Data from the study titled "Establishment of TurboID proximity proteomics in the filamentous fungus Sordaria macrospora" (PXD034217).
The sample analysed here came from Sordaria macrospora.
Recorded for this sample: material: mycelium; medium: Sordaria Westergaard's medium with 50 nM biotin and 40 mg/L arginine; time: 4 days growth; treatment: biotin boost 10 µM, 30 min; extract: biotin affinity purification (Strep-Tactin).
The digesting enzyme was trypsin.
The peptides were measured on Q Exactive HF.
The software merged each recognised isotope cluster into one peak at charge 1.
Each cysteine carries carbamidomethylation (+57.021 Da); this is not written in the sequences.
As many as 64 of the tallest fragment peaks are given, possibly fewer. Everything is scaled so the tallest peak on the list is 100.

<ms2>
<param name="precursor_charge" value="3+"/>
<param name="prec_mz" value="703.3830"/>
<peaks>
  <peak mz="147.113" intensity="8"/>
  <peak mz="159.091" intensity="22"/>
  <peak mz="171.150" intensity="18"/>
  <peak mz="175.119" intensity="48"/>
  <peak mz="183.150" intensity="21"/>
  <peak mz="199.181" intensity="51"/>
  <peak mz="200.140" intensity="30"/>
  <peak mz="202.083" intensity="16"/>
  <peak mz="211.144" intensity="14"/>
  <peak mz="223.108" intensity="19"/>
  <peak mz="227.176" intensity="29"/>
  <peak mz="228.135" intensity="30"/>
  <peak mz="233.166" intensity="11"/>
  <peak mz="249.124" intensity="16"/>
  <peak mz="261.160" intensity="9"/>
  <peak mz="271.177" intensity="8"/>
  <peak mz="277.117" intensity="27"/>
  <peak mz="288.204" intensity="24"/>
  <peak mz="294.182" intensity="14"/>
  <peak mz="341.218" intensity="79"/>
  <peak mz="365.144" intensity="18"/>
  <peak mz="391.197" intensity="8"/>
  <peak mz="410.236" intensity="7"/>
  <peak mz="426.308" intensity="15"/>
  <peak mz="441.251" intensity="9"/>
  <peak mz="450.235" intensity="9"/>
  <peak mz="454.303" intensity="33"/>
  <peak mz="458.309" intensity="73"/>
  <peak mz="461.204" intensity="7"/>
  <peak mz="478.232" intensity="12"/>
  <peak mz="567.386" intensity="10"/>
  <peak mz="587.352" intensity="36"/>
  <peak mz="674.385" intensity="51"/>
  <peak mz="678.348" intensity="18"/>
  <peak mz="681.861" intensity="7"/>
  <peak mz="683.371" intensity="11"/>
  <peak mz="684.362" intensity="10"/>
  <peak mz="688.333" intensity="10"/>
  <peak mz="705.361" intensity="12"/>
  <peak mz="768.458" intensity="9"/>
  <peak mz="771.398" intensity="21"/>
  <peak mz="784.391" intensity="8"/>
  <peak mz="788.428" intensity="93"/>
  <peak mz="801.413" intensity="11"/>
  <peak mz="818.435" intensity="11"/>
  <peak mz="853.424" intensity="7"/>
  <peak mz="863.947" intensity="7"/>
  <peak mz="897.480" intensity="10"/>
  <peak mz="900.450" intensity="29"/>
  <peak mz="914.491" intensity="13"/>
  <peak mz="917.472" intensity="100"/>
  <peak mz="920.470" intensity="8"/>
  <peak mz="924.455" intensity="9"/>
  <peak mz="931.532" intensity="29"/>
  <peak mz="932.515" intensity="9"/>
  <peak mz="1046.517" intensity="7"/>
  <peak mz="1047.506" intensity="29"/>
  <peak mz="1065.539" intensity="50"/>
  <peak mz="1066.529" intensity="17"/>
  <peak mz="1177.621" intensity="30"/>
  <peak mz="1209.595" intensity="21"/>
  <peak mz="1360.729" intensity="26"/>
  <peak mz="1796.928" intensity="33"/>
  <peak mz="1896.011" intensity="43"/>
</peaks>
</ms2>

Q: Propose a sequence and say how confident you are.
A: LINILSNYLFENSEGIIR
Estimated probability: 0.99

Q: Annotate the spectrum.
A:
m/z 175.119: y1
m/z 288.204: y2
m/z 458.309: y4
m/z 587.352: y5
m/z 294.182: y5^2+
m/z 674.385: y6
m/z 788.428: y7
m/z 917.472: y8
m/z 1177.621: y10
m/z 227.176: b2
m/z 341.218: b3
m/z 454.303: b4
m/z 567.386: b5
m/z 768.458: b7
m/z 931.532: b8
m/z 271.177: y2-17
m/z 900.450: y8-17
m/z 450.235: y8-18^2+
m/z 1047.506: y9-17
m/z 199.181: a2
m/z 426.308: a4
m/z 200.140: internal-IN-28
m/z 202.083: internal-SN
m/z 228.135: internal-IN
m/z 233.166: internal-LF-28
m/z 249.124: internal-FE-28
m/z 261.160: internal-LF
m/z 277.117: internal-FE
m/z 365.144: internal-SNY
m/z 391.197: internal-NYL
m/z 478.232: internal-LSNY

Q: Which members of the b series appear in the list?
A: b2, b3, b4, b5, b7 and b8.

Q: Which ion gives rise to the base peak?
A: That peak, m/z 917.472, is y8: the last 8 residues (ENSEGIIR), charge 1+.